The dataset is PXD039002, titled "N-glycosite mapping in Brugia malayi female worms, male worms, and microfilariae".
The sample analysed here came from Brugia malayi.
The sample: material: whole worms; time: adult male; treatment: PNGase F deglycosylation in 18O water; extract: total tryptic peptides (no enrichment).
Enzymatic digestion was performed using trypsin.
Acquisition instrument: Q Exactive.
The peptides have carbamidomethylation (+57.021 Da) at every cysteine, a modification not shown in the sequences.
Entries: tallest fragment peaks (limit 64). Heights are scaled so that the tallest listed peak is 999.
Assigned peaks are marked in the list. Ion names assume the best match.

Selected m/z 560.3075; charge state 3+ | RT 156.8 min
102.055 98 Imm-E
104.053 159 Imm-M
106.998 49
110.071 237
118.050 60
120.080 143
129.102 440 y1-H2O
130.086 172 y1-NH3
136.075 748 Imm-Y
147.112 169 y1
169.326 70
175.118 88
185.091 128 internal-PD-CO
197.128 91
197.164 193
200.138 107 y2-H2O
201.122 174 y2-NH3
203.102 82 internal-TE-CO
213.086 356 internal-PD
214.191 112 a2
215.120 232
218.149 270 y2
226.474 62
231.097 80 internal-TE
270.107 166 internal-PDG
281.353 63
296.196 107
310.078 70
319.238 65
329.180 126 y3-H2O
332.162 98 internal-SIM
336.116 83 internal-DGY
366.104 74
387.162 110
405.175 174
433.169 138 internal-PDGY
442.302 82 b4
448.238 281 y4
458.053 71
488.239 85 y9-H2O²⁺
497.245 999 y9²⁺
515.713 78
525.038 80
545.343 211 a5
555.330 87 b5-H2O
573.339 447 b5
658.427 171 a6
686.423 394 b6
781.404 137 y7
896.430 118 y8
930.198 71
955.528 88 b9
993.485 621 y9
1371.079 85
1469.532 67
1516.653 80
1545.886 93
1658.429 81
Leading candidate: KISIMIPDGYITEAK - very high, 99%
Molecular formula: C76H127N17O23S; Calculated mass: 1677.9011 Da; Precursor error: -0.3 ppm; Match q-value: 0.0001; Source protein: Bm6061 (bma-ttr-5.3, A0A0J9Y7E7); Residues: 105-119; Organism: Brugia malayi; Order not fixed by the main ion series: K1-I4, Y10-I11, T12-E13